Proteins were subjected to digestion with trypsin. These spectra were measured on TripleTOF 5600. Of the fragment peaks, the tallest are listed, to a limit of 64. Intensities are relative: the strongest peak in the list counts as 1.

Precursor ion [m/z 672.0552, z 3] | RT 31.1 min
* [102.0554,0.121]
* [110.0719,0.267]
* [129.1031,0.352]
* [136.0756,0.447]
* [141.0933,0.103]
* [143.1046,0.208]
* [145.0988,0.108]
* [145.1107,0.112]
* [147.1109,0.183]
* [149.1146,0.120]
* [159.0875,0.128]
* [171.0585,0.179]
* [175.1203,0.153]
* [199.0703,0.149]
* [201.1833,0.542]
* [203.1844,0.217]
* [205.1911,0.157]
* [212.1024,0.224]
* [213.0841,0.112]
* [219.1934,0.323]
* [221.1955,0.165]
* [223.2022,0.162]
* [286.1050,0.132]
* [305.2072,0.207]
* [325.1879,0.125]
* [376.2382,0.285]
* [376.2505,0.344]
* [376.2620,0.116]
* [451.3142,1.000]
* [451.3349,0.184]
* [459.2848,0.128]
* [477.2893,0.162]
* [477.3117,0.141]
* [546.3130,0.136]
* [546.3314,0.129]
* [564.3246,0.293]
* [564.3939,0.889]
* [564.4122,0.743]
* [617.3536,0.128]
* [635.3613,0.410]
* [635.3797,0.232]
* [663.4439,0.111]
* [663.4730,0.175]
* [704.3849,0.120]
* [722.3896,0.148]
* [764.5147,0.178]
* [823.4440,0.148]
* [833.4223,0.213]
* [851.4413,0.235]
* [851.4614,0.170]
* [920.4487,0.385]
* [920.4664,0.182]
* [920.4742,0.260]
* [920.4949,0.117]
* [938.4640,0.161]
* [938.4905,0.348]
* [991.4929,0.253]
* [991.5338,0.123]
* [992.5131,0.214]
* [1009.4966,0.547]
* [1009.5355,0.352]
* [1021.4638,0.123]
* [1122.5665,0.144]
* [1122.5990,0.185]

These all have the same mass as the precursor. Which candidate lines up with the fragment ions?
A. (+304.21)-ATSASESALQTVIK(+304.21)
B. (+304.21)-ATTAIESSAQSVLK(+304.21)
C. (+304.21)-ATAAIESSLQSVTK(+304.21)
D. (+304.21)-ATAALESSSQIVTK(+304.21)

Best fit: A
Matched fragment ions of the b and y series: 13 for A, 5 for B, 3 for C and 5 for D.

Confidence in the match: 0.99
Ion assignments: immonium E at 102.06; intact tag at 305.21; b1 at 376.25; y1 at 451.31; b2-H2O at 459.28; b2 at 477.29; b3-H2O at 546.31; b3 at 564.32; y2 at 564.39; b4-H2O at 617.35; b4 at 635.36; y3 at 663.47; b5-H2O at 704.38; b5 at 722.39; y4 at 764.51; a6 at 823.44; b6-H2O at 833.42; b6 at 851.44; b7-H2O at 920.47; b7 at 938.46; b8-H2O at 991.49; b8 at 1009.50; b9 at 1122.60